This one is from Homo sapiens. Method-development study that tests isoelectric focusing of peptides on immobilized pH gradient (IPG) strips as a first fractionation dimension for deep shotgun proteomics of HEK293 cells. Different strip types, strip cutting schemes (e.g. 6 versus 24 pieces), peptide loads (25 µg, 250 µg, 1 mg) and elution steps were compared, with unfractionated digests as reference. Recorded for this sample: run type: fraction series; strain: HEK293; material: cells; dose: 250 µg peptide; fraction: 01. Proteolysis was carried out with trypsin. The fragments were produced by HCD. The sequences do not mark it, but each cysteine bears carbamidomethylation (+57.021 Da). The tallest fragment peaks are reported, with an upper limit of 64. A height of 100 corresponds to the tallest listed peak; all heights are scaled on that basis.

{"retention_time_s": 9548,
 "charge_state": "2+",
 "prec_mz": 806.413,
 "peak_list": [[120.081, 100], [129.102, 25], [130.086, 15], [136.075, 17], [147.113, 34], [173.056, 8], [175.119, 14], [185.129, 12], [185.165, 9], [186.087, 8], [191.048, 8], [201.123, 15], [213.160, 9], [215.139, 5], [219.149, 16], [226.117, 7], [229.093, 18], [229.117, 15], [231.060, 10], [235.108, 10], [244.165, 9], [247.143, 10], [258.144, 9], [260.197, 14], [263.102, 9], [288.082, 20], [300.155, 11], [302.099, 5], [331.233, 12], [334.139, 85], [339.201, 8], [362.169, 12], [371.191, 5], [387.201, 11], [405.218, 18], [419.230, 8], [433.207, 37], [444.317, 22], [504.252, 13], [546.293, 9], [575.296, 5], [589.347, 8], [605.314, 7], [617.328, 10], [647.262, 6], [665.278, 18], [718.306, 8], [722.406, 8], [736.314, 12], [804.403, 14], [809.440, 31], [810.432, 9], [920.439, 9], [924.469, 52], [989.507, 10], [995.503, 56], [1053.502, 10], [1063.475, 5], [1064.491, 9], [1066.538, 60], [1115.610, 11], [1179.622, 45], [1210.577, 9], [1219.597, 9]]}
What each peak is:
147.113: y1
260.197: y2
331.233: y3
444.317: y4
722.406: y6
809.440: y7
405.218: y7²⁺
924.469: y8
995.503: y9
1066.538: y10
1179.622: y11
334.139: b3
433.207: b4
546.293: b5
617.328: b6
129.102: y1-H2O
130.086: y1-NH3
185.129: internal-LA
185.165: internal-VL-CO
201.123: internal-DL-CO
213.160: internal-VL
219.149: internal-FV-CO
229.117: internal-DL
235.108: internal-DF-CO
247.143: internal-FV
263.102: internal-DF
300.155: internal-DLA
362.169: internal-DFV
371.191: internal-LAAN(deam)
120.081: imm. F
136.075: imm. Y
Match: ADFVLAAN(deam)SYDLAIK
Estimated confidence: 99%
Also possible: none close
Modified residues: deamidation on N8; Calculated monoisotopic mass: 1610.8192 Da; Explained intensity: 71%; Species: Homo sapiens; Order not fixed by the main ion series: A1-F3, Y10-D11